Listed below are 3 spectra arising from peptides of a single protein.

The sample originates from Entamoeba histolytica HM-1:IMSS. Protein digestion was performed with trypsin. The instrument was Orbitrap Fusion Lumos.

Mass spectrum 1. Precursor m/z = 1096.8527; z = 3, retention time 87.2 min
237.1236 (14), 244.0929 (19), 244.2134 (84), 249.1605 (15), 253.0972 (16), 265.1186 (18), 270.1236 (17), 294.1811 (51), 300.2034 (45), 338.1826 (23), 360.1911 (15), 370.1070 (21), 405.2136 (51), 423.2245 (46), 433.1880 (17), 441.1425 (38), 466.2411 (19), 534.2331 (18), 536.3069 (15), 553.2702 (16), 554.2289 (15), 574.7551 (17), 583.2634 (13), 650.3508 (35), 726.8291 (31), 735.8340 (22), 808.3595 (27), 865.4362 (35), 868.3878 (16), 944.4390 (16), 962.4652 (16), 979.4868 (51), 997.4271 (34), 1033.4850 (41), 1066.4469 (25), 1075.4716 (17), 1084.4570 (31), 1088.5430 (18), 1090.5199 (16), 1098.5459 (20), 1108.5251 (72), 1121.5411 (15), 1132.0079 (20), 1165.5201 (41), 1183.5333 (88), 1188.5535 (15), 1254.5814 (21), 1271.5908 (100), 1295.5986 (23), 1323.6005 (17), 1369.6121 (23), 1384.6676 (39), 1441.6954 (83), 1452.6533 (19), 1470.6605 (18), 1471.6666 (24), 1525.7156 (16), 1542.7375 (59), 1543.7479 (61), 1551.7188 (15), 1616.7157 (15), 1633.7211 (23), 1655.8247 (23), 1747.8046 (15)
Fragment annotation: y2 +FK (294.1811); y3 +E (423.2245); y4 +I (536.3069); y5 +N (650.3508); y7 +SQ (865.4362); y8 +N (979.4868); y9 +E (1108.5251); y10 +Y (1271.5908); y11 +L (1384.6676); y12 +G (1441.6954); y13 +T (1542.7375); y14 +L (1655.8247); b3 +SLH (338.1826); b4 +Q (466.2411); b5 +S (553.2702); b8 +SNN (868.3878); b9 +E (997.4271); b10 +S (1084.4570); b11 +V (1183.5333); b12 +W (1369.6121); b13 +T (1470.6605); b13++ (735.8340); b14 +Y (1633.7211); y3-H2O (405.2136); y8-NH3 (962.4652); y9-H2O (1090.5199); y13-NH3 (1525.7156); b10-H2O (1066.4469); b11-H2O (1165.5201); b11-H2O++ (583.2634); b13-H2O (1452.6533); b13-H2O++ (726.8291); b14-H2O++ (808.3595); TY-CO internal (237.1236); NE internal (244.0929); TY internal (265.1186); b13 isotope (1471.6666); y13 isotope (1543.7479)
Rank 1: SLHQSSNNESVWTYLTGLYENSQNIEFK [firm]

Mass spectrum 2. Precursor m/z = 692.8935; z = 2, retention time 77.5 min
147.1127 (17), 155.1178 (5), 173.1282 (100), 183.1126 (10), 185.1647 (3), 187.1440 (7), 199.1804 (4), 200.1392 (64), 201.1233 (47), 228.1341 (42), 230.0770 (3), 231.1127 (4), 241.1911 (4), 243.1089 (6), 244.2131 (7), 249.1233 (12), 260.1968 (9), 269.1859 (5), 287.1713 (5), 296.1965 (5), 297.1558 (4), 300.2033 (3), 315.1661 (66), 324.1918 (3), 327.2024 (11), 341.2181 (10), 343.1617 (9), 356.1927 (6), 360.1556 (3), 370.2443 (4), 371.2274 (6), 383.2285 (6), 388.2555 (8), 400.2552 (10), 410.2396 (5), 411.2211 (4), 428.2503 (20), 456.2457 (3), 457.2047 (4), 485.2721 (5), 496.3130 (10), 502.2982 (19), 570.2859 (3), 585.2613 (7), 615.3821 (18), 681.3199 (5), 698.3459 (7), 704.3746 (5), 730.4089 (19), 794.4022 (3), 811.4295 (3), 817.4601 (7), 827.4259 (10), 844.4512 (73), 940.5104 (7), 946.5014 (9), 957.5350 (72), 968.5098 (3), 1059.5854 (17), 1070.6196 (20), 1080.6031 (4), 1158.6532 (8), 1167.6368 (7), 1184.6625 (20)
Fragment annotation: y1 +K (147.1127); y2 +L (260.1968); y3 +Q (388.2555); y4 +N (502.2982); y5 +L (615.3821); y6 +D (730.4089); y7 +N (844.4512); y8 +L (957.5350); y9 +L (1070.6196); y10 +N (1184.6625); b2 +SL (201.1233); b3 +N (315.1661); b4 +L (428.2503); y3-H2O (370.2443); y3-NH3 (371.2274); y4-NH3 (485.2721); y7-NH3 (827.4259); y8-NH3 (940.5104); y10-NH3 (1167.6368); b2-H2O (183.1126); b3-H2O (297.1558); b4-H2O (410.2396); b4-NH3 (411.2211); a2 (173.1282); a3 (287.1713); a4 (400.2552); LN-CO internal (200.1392); LN internal (228.1341); ND internal (230.0770); NQ internal (243.1089); LNL internal (341.2181); LND internal (343.1617); LNQ internal (356.1927); LLND internal (456.2457); NDLN internal (457.2047)
Rank 1: SLNLLNDLNQLK [firm]

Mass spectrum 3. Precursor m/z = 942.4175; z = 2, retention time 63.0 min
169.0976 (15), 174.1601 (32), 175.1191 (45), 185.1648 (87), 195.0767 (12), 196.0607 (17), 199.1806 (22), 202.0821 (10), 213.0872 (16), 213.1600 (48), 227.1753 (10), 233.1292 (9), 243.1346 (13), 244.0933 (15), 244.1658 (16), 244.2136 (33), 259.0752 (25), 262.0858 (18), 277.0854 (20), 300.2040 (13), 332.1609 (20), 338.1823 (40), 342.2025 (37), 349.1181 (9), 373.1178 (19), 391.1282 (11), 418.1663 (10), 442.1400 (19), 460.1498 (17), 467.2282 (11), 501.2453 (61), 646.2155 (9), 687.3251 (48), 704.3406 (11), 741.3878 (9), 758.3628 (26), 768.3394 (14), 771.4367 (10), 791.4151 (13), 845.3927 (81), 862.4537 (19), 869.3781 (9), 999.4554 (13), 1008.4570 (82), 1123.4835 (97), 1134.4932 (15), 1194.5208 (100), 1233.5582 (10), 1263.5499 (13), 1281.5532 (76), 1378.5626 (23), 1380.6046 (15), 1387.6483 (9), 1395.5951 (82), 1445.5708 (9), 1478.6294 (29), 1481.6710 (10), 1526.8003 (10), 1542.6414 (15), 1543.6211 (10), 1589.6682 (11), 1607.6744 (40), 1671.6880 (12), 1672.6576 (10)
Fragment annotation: y1 +R (175.1191); y2 +Y (338.1823); y3 +Y (501.2453); y4 +W (687.3251); y5 +A (758.3628); y6 +S (845.3927); y7 +Y (1008.4570); y8 +D (1123.4835); y9 +A (1194.5208); y10 +S (1281.5532); y11 +N (1395.5951); y12 +M[Oxidation] (1542.6414); y13 +E (1671.6880); b2 +VI (213.1600); b3 +E (342.2025); y10-H2O (1263.5499); y11-NH3 (1378.5626); y12-CH4SO (1478.6294); y13-CH4SO (1607.6744); a2 (185.1648); NS internal (202.0821); IE internal (243.1346); EM[Oxidation]-H2O internal (259.0752); M[Oxidation]N internal (262.0858); EM[Oxidation] internal (277.0854); M[Oxidation]NS internal (349.1181); EM[Oxidation]N-H2O internal (373.1178); EM[Oxidation]N internal (391.1282)
Rank 1: VIEM[Oxidation]NSADYSAWYYR [firm]

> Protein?
Protein farnesyltransferase/geranylgeranyltransferase type-1 subunit alpha (EHI_074760, A0A8U0WPZ6).

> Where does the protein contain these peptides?
VIEMNSADYSAWYYR (63-77), SLNLLNDLNQLK (188-199), SLHQSSNNESVWTYLTGLYENSQNIEFK (208-235).

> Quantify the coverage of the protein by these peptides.
55 of 298 residues covered (18%).